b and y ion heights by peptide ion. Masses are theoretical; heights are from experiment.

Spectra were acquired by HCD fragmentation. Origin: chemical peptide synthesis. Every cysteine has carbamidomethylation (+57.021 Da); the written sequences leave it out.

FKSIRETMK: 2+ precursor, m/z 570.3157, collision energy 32
147.11 24 y1
276.17 18 b2
278.15 8 y2
363.20 3 b3
379.20 6 y3
431.74 2 b7^2+
432.73 5 y7^2+
476.29 1 b4
496.78 30 y8^2+
508.24 2 y4
632.39 2 b5
664.34 6 y5
761.43 5 b6
777.43 8 y6
862.48 8 b7
864.46 100 y7
992.56 6 y8
993.52 21 b8

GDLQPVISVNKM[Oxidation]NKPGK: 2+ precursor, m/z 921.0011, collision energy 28
147.11 5 y1
286.14 39 b3
301.19 50 y3
414.20 13 b4
511.25 6 b5
610.32 11 b6
690.36 6 y6
714.41 100 y13^2+
723.40 10 b7
778.43 5 y14^2+
834.98 12 y15^2+
932.50 10 y8
1118.60 37 y10
1231.68 19 y11
1427.80 63 y13
1540.82 14 b14

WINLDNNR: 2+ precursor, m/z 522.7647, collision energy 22
175.12 1 y1
289.16 2 y2
300.17 39 b2
373.18 2 y6^2+
403.20 7 y3
414.21 12 b3
429.73 2 y7^2+
518.23 16 y4
527.30 3 b4
631.32 15 y5
642.32 1 b5
745.36 100 y6
858.44 9 y7
870.41 1 b7

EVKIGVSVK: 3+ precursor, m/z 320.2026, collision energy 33
147.11 100 y1
167.11 4 y3^2+
216.64 1 y4^2+
229.12 1 b2
246.18 29 y2
264.16 1 b5^2+
333.21 78 y3
365.74 2 y7^2+
432.28 7 y4
489.30 17 y5
527.32 2 b5
602.39 7 y6
730.48 1 y7

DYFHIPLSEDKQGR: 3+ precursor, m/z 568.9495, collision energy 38
175.12 18 y1
232.14 28 y2
244.65 15 y4^2+
279.10 34 b2
302.16 17 y5^2+
338.66 3 b5^2+
360.20 69 y3
366.69 3 y6^2+
387.18 4 b6^2+
410.20 24 y7^2+
426.17 3 b3
443.73 1 b7^2+
466.74 18 y8^2+
488.29 88 y4
515.27 100 y9^2+
563.22 95 b4
571.81 16 y10^2+
603.32 57 y5
640.34 2 y11^2+
676.31 54 b5
713.88 1 y12^2+
732.36 27 y6
773.36 7 b6
819.40 87 y7
886.45 3 b7
932.48 27 y8
973.48 1 b8
1029.53 100 y9
1142.62 7 y10

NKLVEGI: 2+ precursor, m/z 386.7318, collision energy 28
132.10 100 y1
189.12 92 y2
243.15 34 b2
292.67 1 b5^2+
318.17 8 y3
356.23 32 b3
417.23 2 y4
455.30 33 b4
530.32 1 y5
584.34 14 b5
641.36 23 b6

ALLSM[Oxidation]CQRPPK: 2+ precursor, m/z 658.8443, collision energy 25
147.11 2 y1
185.13 47 b2
244.17 4 y2
298.21 19 b3
341.22 60 y3
385.24 6 b4
466.73 7 y7^2+
488.74 8 b8^2+
497.32 25 y4
510.24 59 y8^2+
532.28 3 b5
537.27 2 b9^2+
566.78 100 y9^2+
585.79 2 b10^2+
623.33 19 y10^2+
625.38 10 y5
692.31 2 b6
785.41 23 y6
820.37 4 b7
932.44 15 y7
976.47 41 b8
1019.48 42 y8
1132.56 13 y9

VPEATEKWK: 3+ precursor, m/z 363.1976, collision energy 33
147.11 100 y1
197.13 22 b2
333.19 41 y2
446.23 14 y7^2+
461.29 19 y3
494.76 62 y8^2+
691.38 26 y5
762.41 73 y6
891.46 52 y7

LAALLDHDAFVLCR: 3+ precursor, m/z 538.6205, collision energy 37
175.12 82 y1
185.13 100 b2
256.17 35 b3
448.23 43 y3
509.25 43 y8^2+
547.30 28 y4
566.76 25 y9^2+
623.31 24 y10^2+
694.37 40 y5
715.37 28 y12^2+
750.89 29 y13^2+
765.41 82 y6
880.43 88 y7
1017.49 33 y8
1132.52 38 y9